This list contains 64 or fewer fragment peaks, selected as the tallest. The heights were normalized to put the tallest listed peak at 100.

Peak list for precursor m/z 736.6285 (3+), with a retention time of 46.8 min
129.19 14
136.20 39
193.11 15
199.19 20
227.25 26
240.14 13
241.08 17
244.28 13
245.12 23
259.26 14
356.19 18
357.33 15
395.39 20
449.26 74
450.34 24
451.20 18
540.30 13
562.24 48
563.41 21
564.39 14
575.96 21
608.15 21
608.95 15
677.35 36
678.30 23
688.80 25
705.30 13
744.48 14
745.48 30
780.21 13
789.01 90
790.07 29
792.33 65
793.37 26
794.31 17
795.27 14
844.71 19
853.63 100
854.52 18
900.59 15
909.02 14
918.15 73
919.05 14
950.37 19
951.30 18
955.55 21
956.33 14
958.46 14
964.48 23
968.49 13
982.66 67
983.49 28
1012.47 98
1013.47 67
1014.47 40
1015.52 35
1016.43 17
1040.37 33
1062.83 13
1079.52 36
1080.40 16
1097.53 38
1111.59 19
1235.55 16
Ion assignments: 449.26: y4, 562.24: y5, 677.35: y6, 792.33: y7, 955.55: y8, 1012.47: y9, 1111.59: y10, 688.80: y12 2+, 745.48: y13 2+, 789.01: y14 2+, 853.63: y15 2+, 918.15: y16 2+, 982.66: y17 2+, 1040.37: y18 2+, 245.12: b2, 1097.53: b9, 356.19: b3-H2O, 540.30: b9-H2O 2+, 1235.55: b11-H2O, 909.02: b16 2+ or y16-H2O 2+, 136.20: Imm-Y, 450.34: y4 iso1, 563.41: y5 iso1, 793.37: y7 iso1, 1013.47: y9 iso1
Sequence: EDEEESLNEVGYDDIGGC[+57.0215]R plus a sodium ion in place of a proton (+21.982 Da), site not determined (prob. 0.90)
Protein: Transitional endoplasmic reticulum ATPase (VCP, P55072) | Position in protein: 192-210 | Precursor neutral mass: 2206.864 Da

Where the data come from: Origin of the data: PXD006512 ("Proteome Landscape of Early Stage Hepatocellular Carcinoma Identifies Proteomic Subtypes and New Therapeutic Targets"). Sampled organism(s): Homo sapiens. The digesting enzyme was trypsin. Acquisition details: instrument Orbitrap Fusion, fragmentation HCD. Fragment m/z values are accurate only to about 0.5.